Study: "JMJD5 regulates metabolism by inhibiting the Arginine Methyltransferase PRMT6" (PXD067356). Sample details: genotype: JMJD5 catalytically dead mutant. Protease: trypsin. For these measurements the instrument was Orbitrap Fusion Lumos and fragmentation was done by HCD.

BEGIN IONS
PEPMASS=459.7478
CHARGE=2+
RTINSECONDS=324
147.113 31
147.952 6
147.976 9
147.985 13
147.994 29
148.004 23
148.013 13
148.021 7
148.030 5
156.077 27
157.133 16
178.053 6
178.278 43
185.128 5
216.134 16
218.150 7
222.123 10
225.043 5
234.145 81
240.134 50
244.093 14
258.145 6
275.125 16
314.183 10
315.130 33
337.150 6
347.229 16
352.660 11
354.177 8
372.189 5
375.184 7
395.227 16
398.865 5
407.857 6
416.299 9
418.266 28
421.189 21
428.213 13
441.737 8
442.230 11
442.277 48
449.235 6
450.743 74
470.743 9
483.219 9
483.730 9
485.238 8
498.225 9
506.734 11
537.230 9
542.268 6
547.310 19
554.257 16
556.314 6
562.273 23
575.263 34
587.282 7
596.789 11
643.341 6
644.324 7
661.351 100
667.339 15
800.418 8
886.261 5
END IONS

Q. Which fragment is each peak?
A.
147.113: y1
234.145: y2
347.229: y3
418.266: y4
547.310: y5
661.351: y6
395.227: y7^2+
258.145: b2
372.189: b3
216.134: y2-H2O
643.341: y6-H2O
644.324: y6-NH3
240.134: b2-H2O
354.177: b3-H2O
483.219: b4-H2O
554.257: b5-H2O
667.339: b6-H2O
450.743: prec-H2O^2+
157.133: internal AI-CO
185.128: internal AI
244.093: internal NE
315.130: internal NEA
428.213: internal NEAI

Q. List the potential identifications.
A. EKNEAISK
ID confidence: 0.99

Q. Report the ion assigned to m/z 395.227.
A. The identity of the m/z 395.227 peak is y7^2+: the last 7 residues (KNEAISK), charge 2+.

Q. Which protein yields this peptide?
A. HAUS augmin-like complex subunit 6 (HAUS6, Q7Z4H7, Homo sapiens), residues 490 to 497.